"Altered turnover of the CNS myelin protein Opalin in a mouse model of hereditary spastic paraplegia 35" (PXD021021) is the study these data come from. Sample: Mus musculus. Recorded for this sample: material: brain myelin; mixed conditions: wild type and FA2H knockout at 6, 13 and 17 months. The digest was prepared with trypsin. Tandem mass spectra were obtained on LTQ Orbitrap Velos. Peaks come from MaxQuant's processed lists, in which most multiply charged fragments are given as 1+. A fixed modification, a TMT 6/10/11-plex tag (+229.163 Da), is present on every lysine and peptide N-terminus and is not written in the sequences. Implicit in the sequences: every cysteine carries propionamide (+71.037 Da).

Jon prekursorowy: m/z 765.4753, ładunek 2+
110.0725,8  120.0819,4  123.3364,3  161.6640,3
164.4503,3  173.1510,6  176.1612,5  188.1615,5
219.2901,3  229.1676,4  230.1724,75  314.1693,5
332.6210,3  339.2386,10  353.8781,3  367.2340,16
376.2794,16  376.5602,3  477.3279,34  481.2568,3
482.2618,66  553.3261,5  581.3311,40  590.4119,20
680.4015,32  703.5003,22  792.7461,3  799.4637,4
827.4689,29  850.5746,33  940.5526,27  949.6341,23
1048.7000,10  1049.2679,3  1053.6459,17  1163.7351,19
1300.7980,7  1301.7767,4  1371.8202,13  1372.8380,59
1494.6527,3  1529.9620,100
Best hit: HDVVFLITK
Confidence in the match: very high, 99%
Mods: only the fixed ones
Elemental formula: C67[13C]8H122N14[15N]2O17
Matched intensity: 81%
Bond coverage: 8 of 8
Annotation:
110.07 → immonium H
120.08 → immonium F
230.17 → whole tag
339.24 → a1
367.23 → b1
376.28 → y1
477.33 → y2
482.26 → b2
553.33 → a3
581.33 → b3
590.41 → y3
680.40 → b4
703.50 → y4
827.47 → b5
850.57 → y5
940.55 → b6
949.63 → y6
1048.70 → y7
1053.65 → b7
1163.74 → y8
1529.96 → precursor